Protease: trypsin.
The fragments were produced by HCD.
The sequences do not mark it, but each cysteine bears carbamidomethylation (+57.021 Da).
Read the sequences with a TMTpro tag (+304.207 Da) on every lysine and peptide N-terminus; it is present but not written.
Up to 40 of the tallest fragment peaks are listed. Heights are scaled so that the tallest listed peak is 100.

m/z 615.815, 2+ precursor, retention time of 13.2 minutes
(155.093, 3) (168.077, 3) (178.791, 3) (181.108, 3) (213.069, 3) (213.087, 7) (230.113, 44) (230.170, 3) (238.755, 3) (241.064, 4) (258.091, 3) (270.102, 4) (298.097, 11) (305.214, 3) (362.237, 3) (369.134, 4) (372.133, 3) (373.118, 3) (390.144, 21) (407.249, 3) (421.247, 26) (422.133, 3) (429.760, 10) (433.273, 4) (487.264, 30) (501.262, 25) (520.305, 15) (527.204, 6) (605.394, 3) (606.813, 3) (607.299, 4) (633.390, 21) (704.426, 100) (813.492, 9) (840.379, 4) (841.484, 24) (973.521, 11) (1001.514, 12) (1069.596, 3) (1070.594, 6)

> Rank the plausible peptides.
GASIAHCPN - secure, 99%

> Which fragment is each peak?
230.113 [y2+], 390.144 [y3+], 527.204 [y4+], 362.237 [b1+], 433.273 [b2+], 520.305 [b3+], 633.390 [b4+], 704.426 [b5+], 841.484 [b6+], 421.247 [b6++], 1001.514 [b7+], 501.262 [b7++], 213.087 [y2-NH3+], 372.133 [y3-H2O+], 373.118 [y3-NH3+], 605.394 [a4+], 813.492 [a6+], 973.521 [a7+], 606.813 [precursor-H2O++], 607.299 [precursor-NH3++], 258.091 [internal CP], 270.102 [internal HC-CO], 298.097 [internal HC], 369.134 [internal AHC], 305.214 [intact tag]

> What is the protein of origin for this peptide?
Guanine deaminase (Gda, Q9R111), residues 295 to 303.

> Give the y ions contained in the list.
y2, y3 and y4.